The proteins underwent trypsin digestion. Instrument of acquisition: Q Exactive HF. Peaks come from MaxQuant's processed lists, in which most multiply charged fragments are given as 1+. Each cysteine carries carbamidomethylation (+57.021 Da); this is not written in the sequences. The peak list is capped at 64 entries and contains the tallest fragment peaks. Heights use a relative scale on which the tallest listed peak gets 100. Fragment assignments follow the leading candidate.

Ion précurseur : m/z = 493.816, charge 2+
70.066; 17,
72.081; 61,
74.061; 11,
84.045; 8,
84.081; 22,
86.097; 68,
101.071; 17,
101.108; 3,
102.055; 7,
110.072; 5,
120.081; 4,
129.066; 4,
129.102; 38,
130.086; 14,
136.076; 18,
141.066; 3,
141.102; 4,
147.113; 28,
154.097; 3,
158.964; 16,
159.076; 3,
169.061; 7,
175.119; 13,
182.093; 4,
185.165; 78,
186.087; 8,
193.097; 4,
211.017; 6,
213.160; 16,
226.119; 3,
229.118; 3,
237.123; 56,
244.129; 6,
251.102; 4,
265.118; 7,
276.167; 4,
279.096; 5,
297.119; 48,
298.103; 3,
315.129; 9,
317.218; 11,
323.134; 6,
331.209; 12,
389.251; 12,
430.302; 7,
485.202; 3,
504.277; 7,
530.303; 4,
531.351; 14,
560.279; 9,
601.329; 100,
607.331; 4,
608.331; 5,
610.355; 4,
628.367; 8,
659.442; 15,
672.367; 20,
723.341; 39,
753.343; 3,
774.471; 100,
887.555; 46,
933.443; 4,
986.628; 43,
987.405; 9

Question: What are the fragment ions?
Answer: 774.471 [y(7)] | 185.165 [a(2)] | 86.097 [imm(L/I)] | 72.081 [imm(V)] | 887.555 [y(8)] | 986.628 [p] | 129.102 [y(1)-H2O] | 147.113 [y(1)] | 84.081 [imm(K-NH3)] | 213.160 [b(2)] | 659.442 [y(6)] | 531.351 [y(5)] | 130.086 [y(1)-NH3] | 74.061 [imm(T)] | 317.218 [y(3)] | 430.302 [y(4)] | 244.129 [internal DK] | 229.118 [internal ID] | 101.108 [imm(K)]

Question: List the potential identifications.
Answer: VIDKTIGLK [99%]

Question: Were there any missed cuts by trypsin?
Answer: After K4; 1 in total.

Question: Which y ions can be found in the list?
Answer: y1, y3, y4, y5, y6, y7 and y8.

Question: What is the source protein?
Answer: Ammonium transporter (amt3, A0A060HN92), residues 378 to 386.

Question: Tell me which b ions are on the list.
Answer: b2.